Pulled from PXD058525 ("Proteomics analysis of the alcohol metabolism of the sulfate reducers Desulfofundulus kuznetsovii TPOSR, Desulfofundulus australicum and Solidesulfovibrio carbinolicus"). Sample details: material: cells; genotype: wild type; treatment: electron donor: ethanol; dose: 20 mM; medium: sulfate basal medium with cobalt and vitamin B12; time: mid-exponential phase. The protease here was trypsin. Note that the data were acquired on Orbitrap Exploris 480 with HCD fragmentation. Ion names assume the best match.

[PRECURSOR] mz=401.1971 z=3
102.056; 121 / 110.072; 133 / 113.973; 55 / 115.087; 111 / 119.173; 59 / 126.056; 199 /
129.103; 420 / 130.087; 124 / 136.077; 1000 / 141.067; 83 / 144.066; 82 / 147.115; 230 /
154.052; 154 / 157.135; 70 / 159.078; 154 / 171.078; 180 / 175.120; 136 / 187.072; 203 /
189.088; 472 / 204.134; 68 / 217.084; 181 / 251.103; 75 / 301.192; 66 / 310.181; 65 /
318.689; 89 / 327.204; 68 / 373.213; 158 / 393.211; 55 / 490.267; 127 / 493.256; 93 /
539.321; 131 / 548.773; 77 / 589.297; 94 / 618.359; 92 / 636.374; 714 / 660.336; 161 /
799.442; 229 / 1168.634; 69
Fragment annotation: y1 at 147.115; y2 at 310.181; y4 at 539.321; y5 at 636.374; y5^2+ at 318.689; y6 at 799.442; y8^2+ at 493.256; b2 at 217.084; y1-18 at 129.103; y1-17 at 130.087; y5-18 at 618.359; y9-18^2+ at 548.773; a2 at 189.088; int EG-28 at 159.078; int EG at 187.072; int PTK at 327.204; int YPTK at 490.267; imm. E at 102.056; imm. Y at 136.077
Potential peptides:
1) SEGEYPTKYK [99%]
Elemental formula: C54H80N12O19 | Mass error: +2.7 ppm | Bond coverage: 6 of 9 | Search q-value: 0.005